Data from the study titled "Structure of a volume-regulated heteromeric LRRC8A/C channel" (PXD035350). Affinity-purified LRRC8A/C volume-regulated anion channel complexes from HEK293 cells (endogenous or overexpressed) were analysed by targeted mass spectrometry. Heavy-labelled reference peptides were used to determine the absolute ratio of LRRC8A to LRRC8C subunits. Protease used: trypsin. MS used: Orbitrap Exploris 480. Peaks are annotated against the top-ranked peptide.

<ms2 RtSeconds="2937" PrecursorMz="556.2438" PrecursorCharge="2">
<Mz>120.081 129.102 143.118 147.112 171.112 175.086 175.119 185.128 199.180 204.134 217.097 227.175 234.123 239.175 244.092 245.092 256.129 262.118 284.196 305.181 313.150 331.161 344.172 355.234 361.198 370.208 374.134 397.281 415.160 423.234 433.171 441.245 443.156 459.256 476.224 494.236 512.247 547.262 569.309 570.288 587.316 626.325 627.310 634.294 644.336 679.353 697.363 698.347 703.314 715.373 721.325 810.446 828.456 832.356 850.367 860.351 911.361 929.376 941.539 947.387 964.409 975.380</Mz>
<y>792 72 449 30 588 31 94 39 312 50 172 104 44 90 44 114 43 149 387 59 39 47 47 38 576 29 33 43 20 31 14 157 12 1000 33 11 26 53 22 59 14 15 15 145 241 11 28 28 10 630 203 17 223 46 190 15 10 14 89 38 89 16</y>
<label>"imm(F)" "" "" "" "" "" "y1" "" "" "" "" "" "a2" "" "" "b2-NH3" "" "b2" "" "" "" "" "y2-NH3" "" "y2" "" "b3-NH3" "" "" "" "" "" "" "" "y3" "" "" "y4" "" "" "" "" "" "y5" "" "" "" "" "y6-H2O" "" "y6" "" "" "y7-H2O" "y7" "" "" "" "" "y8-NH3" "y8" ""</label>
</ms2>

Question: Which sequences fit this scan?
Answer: FNESSADWR
ID confidence: almost certain, 99%

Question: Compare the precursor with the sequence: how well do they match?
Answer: The expected m/z is 556.2438, making the error 0.0 ppm.